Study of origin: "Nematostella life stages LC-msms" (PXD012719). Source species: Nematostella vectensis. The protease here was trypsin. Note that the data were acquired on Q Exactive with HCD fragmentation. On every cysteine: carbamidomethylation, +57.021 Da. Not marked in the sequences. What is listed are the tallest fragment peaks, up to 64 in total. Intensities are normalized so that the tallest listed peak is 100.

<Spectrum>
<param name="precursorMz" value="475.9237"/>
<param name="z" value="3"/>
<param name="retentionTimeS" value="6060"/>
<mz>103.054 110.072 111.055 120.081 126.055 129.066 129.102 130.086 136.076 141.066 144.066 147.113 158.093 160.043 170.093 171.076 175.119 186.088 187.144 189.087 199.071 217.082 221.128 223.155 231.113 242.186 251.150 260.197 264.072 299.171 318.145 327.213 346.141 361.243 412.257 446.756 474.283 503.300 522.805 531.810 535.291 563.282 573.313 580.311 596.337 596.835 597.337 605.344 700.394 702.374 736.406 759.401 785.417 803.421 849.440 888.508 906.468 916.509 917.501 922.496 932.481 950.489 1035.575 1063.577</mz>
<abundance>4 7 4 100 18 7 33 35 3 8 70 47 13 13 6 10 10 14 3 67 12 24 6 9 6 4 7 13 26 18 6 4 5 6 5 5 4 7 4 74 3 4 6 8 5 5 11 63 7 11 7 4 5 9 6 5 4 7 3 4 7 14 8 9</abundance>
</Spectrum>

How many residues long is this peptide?
It contains 12 residues.

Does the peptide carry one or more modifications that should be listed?
No modification to report.

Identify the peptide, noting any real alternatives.
DTFGIRPMFTLK
Reliability: confident

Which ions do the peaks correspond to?
120.081 -> Imm-F; 129.102 -> y1-H2O; 130.086 -> y1-NH3; 147.113 -> y1; 189.087 -> a2; 199.071 -> b2-H2O; 217.082 -> b2; 242.186 -> y2-H2O; 260.197 -> y2; 327.213 -> internal GIR; 346.141 -> b3-H2O; 361.243 -> y3; 446.756 -> y7^2; 474.283 -> internal FGIR; 503.300 -> y8^2; 522.805 -> y9-H2O^2; 531.810 -> y9^2; 596.337 -> y10-H2O^2; 596.835 -> y10-NH3^2; 605.344 -> y10^2; 736.406 -> y6